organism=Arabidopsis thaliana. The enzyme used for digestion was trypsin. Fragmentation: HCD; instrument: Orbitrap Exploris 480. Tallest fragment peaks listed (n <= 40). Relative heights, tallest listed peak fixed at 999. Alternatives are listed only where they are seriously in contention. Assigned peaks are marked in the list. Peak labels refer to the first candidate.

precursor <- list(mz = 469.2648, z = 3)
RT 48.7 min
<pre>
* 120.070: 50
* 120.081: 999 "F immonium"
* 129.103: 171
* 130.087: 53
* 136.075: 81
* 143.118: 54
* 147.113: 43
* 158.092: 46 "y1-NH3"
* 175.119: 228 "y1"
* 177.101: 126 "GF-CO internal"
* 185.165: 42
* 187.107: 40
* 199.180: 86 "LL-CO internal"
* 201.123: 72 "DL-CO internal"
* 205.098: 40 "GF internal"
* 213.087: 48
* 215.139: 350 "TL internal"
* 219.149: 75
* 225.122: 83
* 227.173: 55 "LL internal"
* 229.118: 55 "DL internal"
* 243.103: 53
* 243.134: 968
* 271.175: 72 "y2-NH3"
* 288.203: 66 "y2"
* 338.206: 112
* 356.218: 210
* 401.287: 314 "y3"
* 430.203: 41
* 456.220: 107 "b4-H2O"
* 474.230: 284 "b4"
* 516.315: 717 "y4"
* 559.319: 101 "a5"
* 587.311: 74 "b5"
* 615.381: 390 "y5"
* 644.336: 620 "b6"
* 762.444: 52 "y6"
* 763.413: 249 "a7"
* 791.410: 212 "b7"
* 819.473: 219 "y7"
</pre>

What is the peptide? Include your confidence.
* RESTLGFVDLLR, 99%

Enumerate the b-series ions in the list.
b4, b5, b6 and b7.

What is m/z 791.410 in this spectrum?
What appears at m/z 791.410 is b7, namely the first 7 residues (RESTLGF), charge 1+.

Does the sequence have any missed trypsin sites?
The chain stayed uncut after R1, which makes 1.